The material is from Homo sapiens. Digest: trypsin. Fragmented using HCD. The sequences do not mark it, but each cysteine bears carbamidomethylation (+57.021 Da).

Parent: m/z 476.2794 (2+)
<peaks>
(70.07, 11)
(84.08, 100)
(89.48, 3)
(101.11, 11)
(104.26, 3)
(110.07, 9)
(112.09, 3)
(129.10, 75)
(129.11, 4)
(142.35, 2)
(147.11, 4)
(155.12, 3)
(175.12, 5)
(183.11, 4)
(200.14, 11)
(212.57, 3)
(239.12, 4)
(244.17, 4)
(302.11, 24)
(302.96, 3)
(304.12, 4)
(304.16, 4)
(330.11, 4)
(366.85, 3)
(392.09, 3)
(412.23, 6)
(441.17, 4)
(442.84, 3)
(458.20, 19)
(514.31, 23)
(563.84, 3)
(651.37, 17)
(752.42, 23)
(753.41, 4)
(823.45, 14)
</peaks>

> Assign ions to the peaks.
70.07: immonium P
84.08: immonium K-NH3
101.11: a1
110.07: immonium H
112.09: immonium R-NH3
129.10: y1-H2O
129.11: immonium R
147.11: y1
183.11: b2-NH3
200.14: b2
244.17: y2
412.23: y7++
514.31: y4
651.37: y5
752.42: y6
823.45: y7

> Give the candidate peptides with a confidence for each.
KATHNRPK
Reliability: firm, 99%
Close rivals: n/a

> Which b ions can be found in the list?
b2.

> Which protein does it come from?
Interferon-induced protein with tetratricopeptide repeats 5 (IFIT5, Q13325), residues 302 to 309.